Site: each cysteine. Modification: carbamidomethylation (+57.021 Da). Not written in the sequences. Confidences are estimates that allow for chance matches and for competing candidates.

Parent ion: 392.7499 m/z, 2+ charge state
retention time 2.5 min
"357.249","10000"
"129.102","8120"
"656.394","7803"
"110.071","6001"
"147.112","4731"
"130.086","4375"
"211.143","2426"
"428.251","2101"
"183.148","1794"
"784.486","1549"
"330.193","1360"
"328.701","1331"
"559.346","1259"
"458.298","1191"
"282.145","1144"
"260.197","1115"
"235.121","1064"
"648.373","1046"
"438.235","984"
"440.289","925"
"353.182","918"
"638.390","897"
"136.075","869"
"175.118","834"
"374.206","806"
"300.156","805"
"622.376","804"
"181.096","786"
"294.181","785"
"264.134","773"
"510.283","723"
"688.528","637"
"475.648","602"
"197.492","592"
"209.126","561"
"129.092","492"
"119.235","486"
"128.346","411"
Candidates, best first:
1. KPTTPLK 0.99
PTMs: none | Molecular formula: C36H65N9O10 | Calculated monoisotopic mass: 783.4854 Da | Intensity explained: 69% | Residues whose order the peaks leave open: none
Ion assignments: y1-18 at 129.102; y1-17 at 130.086; y1 at 147.112; int PL-28 at 183.148; b2-17 at 209.126; int PL at 211.143; y2 at 260.197; int PTT-18 at 282.145; int PTT at 300.156; y6^2 at 328.701; y3 at 357.249; b4 at 428.251; y4-18 at 440.289; y4 at 458.298; y5 at 559.346; b6 at 638.390; y6 at 656.394

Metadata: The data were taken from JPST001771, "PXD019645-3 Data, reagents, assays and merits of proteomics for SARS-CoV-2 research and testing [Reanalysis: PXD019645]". The proteins underwent trypsin digestion. For these measurements the instrument was Orbitrap Fusion Lumos.